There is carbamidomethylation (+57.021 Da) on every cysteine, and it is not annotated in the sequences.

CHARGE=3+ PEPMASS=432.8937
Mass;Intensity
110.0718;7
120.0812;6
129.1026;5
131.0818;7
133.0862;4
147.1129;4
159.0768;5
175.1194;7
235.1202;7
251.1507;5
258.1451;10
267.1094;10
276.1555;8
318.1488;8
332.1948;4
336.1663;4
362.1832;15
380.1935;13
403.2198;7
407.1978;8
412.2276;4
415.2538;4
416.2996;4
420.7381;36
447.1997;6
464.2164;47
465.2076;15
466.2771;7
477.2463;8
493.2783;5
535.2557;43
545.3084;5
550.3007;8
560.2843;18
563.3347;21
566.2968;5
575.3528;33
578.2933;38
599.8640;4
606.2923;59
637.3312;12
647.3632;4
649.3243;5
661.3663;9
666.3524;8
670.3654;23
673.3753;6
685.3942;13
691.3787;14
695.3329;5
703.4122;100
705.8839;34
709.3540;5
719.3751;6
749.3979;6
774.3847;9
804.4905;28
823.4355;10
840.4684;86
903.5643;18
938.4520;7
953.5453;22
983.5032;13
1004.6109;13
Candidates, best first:
- TPHELIAAGMEK (99%)
Chemical formula: C56H93N15O18S
Precursor mass error: +3.8 ppm
Intensity explained: 36%
Bonds covered: 9 of 11
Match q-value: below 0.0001
Neutral mass: 1295.659 Da
Assigned peaks: {"110.0718": "immonium H", "129.1026": "y1-H2O", "147.1129": "y1", "258.1451": "y2-H2O", "276.1555": "y2", "336.1663": "b3", "362.1832": "internal HEL-H2O", "380.1935": "internal HEL", "407.1978": "y3", "447.1997": "b4-H2O", "464.2164": "y4", "465.2076": "b4", "477.2463": "internal PHEL", "493.2783": "internal HELI", "535.2557": "y5", "550.3007": "a5", "560.2843": "b5-H2O", "578.2933": "b5", "606.2923": "y6", "661.3663": "internal PHELIA", "691.3787": "b6", "719.3751": "y7"}

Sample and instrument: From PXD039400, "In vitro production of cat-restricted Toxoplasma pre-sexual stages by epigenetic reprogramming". Organisms in this study: Homo sapiens and Toxoplasma gondii RH. The study tests whether the transcription factors AP2XII-1 and AP2XI-2 repress merozoite genes in Toxoplasma tachyzoites. Human fibroblasts were infected with an RH strain in which both factors carry auxin-inducible degrons. The cells were treated with indole-3-acetic acid for 24, 32 or 48 h or mock-treated, and whole-proteome changes were measured in three biological replicates per condition. Digested with trypsin. The instrument used was Q Exactive HF.